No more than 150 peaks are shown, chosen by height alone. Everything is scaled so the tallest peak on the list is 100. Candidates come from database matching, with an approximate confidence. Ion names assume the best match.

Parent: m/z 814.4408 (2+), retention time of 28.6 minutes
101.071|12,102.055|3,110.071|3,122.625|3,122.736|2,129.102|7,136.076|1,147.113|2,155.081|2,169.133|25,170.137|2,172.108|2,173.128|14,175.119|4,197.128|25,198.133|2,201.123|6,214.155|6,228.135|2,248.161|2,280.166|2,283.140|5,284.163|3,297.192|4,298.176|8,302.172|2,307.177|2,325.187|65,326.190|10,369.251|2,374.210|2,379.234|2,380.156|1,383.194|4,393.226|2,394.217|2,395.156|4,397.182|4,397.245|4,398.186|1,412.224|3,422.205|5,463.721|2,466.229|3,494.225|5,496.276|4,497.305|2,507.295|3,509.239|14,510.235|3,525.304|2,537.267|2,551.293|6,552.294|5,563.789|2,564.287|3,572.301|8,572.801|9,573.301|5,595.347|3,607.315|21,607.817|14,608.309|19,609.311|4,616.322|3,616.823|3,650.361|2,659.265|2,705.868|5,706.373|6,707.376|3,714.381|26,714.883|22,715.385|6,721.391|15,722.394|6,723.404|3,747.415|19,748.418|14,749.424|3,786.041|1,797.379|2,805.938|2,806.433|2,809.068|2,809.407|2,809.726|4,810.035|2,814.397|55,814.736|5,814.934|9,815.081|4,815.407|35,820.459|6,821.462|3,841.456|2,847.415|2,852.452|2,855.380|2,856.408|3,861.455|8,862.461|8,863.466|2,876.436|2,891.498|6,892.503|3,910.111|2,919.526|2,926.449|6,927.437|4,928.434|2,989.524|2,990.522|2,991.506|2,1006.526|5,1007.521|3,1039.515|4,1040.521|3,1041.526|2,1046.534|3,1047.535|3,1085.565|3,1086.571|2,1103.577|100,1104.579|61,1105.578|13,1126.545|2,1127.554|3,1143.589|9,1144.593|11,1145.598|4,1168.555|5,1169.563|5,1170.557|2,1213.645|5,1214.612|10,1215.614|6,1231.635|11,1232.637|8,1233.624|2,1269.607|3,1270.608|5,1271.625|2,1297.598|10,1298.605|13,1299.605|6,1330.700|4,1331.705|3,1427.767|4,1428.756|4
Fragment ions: 147.113 [y1 +K]; 248.161 [y2 +T]; 422.205 [y3 +C(+71.04)]; 509.239 [y4 +S]; 608.309 [y5 +V]; 721.391 [y6 +I]; 820.459 [y7 +V]; 891.498 [y8 +A]; 1006.526 [y9 +D]; 1103.577 [y10 +P]; 1231.635 [y11 +Q]; 616.322 [y11++]; 1330.700 [y12 +V]; 1427.767 [y13 +P]; 714.381 [y13++]; 201.123 [b2 +SL]; 298.176 [b3 +P]; 397.245 [b4 +V]; 525.304 [b5 +Q]; 129.102 [y1-H2O]; 1085.565 [y10-H2O]; 1214.612 [y11-NH3]; 607.315 [y11-H2O++]; 705.868 [y13-NH3++]; 280.166 [b3-H2O]; 379.234 [b4-H2O]; 507.295 [b5-H2O]; 173.128 [a2]; 369.251 [a4]; 497.305 [a5]; 169.133 [internal PV-CO]; 197.128 [internal PV]; 228.135 [internal VQ]; 325.187 [internal PVQ]; 383.194 [internal PDAV]; 496.276 [internal PDAVI]; 537.267 [internal PVQPD]; 595.347 [internal PDAVIV]; 101.071 [Imm-Q]; 170.137 [internal PV-CO iso1]; 198.133 [internal PV iso1]; 326.190 [internal PVQ iso1]; 607.817 [y11-H2O++ iso1]; 609.311 [y5 iso1]; 616.823 [y11++ iso1]; 706.373 [y13-NH3++ iso1]; 714.883 [y13++ iso1]; 715.385 [y13++ iso2]; 722.394 [y6 iso1]; 821.462 [y7 iso1]; 892.503 [y8 iso1]; 1007.521 [y9 iso1]; 1086.571 [y10-H2O iso1]; 1104.579 [y10 iso1]; 1105.578 [y10 iso2]; 1215.614 [y11-NH3 iso1]; 1232.637 [y11 iso1]; 1331.705 [y12 iso1]
Suggested sequence: SLPVQPDAVIVSC(+71.04)TK
Estimated probability: 0.90
Elemental formula: C71H122N18O23S | Calculated mass: 1626.8651 Da | Error: +1.2 ppm | Bonds covered: 13 of 14 | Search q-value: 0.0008 | From protein: Glycerol-3-phosphate dehydrogenase [NAD(P)+] (gpsA, B2UQ94) | Species: Akkermansia muciniphila | Measured neutral mass: 1626.867 Da | Stretches of unproven order: S1-L2

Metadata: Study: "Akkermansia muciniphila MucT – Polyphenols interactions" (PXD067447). Sampled organism(s): Akkermansia muciniphila ATCC BAA-835. Experimental condition: strain: MucT (ATCC BAA-835); material: cells; medium: basal medium; treatment: vehicle control; time: 21 h. The protease here was trypsin. Spectra were recorded on Orbitrap Exploris 480 using HCD fragmentation.